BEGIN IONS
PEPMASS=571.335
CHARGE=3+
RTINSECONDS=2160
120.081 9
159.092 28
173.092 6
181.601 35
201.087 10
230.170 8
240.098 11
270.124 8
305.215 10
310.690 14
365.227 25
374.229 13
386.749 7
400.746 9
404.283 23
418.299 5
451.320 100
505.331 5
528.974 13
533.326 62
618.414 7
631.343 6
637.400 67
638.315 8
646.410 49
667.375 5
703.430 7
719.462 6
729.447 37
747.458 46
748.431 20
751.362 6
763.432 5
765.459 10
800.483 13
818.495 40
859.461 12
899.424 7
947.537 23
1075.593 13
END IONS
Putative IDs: {"[TMTpro]-VELTAEQWK[TMTpro]": 0.99}
Modifications: a TMTpro tag on the N-terminus and a TMTpro tag on K9
Elemental formula: C66[13C]14H128N14[15N]4O22
Calculated mass: 1710.9802 Da
Share of listed intensity explained: 75%
Bonds covered: 8 of 8
Taxon: Mus musculus
Specificity: one end was not made by the enzyme
Peaks accounted for:
ion	m/z
imm(W)	159.092
internal-TA	173.092
internal-AE	201.087
whole tag	305.215
y2-NH3++	310.690
b1	404.283
y1	451.320
a2	505.331
b2	533.326
a3	618.414
y2	637.400
b3	646.410
a4	719.462
b4-H2O	729.447
b4	747.458
y3-NH3	748.431
y3	765.459
b5-H2O	800.483
b5	818.495
b6	947.537
b7	1075.593

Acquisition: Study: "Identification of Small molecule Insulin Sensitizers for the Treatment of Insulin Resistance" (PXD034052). Biological source: Mus musculus. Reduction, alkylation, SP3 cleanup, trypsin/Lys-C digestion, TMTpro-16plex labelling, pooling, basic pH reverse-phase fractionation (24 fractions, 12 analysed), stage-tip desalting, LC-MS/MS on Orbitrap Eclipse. Sample details: multiplex: pooled TMTpro-16plex channels of mixed experimental conditions. Cleavage enzyme: trypsin. Instrument: Orbitrap Eclipse, HCD.